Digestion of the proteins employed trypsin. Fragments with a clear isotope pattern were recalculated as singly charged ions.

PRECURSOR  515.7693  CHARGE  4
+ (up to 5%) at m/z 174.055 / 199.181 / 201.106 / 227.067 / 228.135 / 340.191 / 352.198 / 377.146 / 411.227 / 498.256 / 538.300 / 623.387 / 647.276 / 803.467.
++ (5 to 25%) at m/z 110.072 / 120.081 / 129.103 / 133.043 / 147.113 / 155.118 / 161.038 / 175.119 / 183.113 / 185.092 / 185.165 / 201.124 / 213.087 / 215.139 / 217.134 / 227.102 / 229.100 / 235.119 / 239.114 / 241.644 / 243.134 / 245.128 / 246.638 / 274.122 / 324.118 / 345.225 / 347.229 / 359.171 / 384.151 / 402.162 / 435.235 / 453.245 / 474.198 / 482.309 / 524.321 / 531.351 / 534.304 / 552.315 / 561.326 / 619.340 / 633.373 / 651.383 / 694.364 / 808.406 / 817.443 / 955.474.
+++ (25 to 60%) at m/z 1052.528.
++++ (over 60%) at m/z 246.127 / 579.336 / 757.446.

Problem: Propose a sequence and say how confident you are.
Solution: ITHTVVLEDPFNDPHGLR (firm, 99%)

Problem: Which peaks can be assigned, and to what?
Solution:
110.072: imm. H
120.081: imm. F
175.119: y(1)
215.139: b(2)
241.644: y(4)²⁺
345.225: y(3)
352.198: b(3)
359.171: internal PFN
377.146: internal FND
435.235: b(4)-H2O
453.245: b(4)
474.198: internal DPFN
524.321: a(5)
534.304: b(5)-H2O
552.315: b(5)
579.336: y(5)
623.387: a(6)
633.373: b(6)-H2O
651.383: b(6)
694.364: y(6)
808.406: y(7)
955.474: y(8)
1052.528: y(9)

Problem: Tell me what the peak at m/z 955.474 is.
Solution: m/z 955.474 is y(8): the last 8 residues (FNDPHGLR), charge 1+.

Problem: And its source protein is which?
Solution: peptidylprolyl isomerase (SFRICE_001671, A0A2H1V225, Spodoptera frugiperda), residues 156 to 173 (other genes whose proteins hold it: 1).

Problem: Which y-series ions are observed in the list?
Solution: y1, y3, y4, y5, y6, y7, y8 and y9.

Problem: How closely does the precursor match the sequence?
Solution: The calculated m/z comes out at 515.7694, for an error of -0.3 ppm.